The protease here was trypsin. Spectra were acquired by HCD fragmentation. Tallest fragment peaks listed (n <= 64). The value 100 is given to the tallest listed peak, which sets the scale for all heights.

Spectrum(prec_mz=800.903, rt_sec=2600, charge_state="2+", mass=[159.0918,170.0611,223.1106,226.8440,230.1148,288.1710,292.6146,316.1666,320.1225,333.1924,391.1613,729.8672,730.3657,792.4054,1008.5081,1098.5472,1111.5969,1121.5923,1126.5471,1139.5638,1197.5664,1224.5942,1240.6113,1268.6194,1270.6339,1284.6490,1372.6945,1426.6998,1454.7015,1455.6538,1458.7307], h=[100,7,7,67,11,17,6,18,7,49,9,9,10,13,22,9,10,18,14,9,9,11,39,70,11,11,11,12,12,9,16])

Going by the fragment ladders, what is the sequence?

The precursor appears at m/z 800.903 with charge 2+; its neutral mass is 1599.791 Da.

With water plus a proton (19.018) as the starting point, the y ladder from the C-terminus reads:
y2 333.1924: +314.1746 = a gap that fits K + W (order open)
y ion 1008.5081: +675.3157 = an unresolved gap
y ion 1121.5923: +113.0842 = L/I
y ion 1284.6490: +163.0567 = Y
y ion 1458.7307: +174.0817 = possibly S + S
MH+ exceeds the last y ion by 142.07, corresponding to possibly A + A

Reading from the N-terminal end, the b series starts at a proton (1.007):
b ion 230.1148: +229.1075 = a gap that fits Q + T (order open)
b ion 1139.5638: +909.4490 = an unresolved gap
b ion 1268.6194: +129.0556 = E
b ion 1454.7015: +186.0821 = W
From the final b ion to the whole peptide (MH+ minus water): 128.09 = K

Between the cleavages of b 230.1148 and y 1458.7307, by the precursor mass: 87.04 = S
Between the cleavages of b 230.1148 and y 1284.6490, by the precursor mass: 87.04 = S
Between the cleavages of b 1139.5638 and y 1008.5081, by the precursor mass: 546.27 = an unresolved gap

What the steps support is [142.07]SSYL[546.27]EWK; they leave the rest open. Mass does not tell L from I, so L stands for either.

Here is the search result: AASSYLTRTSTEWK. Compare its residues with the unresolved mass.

The gap of 142.07 is AA, calculated 142.074.
The gap of 546.27 is TRTST, calculated 546.276.
Total: 1599.789 Da calculated, 1599.791 Da from the precursor.

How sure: near certain, 99%
Annotated peaks:
imm. W: 159.09
b12: 1268.62
y2: 333.19
a12: 1240.61
y8: 1008.51
y9: 1121.59
y2-NH3: 316.17
y12: 1458.73
b13: 1454.70
a13: 1426.70
b3: 230.11
y10: 1284.65
y12++ isotope: 730.37
y12++: 729.87
b11: 1139.56